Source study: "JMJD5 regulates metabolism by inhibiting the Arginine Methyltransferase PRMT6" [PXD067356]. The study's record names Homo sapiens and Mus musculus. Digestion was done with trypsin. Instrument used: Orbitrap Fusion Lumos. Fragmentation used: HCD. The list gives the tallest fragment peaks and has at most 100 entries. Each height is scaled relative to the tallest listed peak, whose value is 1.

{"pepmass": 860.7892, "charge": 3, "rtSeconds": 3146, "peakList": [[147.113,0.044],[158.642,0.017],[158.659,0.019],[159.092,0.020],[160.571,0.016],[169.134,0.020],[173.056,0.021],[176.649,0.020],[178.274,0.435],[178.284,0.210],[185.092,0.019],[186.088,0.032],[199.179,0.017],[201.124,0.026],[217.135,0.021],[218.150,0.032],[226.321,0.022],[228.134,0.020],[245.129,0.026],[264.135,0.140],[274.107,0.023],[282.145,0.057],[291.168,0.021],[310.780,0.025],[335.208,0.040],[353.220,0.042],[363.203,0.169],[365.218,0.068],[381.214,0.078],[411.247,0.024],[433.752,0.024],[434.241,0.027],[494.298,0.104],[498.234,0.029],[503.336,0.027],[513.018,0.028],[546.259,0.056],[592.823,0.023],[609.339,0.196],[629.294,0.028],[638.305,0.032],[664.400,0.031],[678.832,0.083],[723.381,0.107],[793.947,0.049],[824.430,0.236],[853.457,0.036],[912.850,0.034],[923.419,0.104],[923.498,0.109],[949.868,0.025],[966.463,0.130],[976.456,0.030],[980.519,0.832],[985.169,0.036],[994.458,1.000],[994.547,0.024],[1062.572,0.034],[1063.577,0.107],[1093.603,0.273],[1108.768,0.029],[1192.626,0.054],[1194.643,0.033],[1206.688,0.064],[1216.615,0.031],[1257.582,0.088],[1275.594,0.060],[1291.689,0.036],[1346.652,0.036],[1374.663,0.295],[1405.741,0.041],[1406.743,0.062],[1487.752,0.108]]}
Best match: [Carbamyl]-EYTTRTQAPPSVILGVTNPFFAK - 80%
Observed mass: 2579.346 Da
Assignments: 147.113 y1+ | 173.056 b1+ | 185.092 internal-PS | 201.124 y2-NH3+ | 217.135 internal-PF-CO | 218.150 y2+ | 245.129 internal-PF | 264.135 internal-PPS-H2O | 282.145 internal-PPS | 365.218 y3+ | 381.214 internal-PPSV | 494.298 internal-PPSVI | 546.259 b9++ | 609.339 y5+ | 629.294 b11-H2O++ | 638.305 b11++ | 678.832 b12-H2O++ | 723.381 y6+ | 793.947 y15++ | 824.430 y7+ | 923.419 b7+ | 923.498 y8+ | 966.463 a8+ | 976.456 b8-H2O+ | 980.519 y9+ | 994.458 b8+ | 1093.603 y10+ | 1206.688 y11+ | 1257.582 b11-H2O+ | 1275.594 b11+ | 1374.663 b12+ | 1487.752 b13+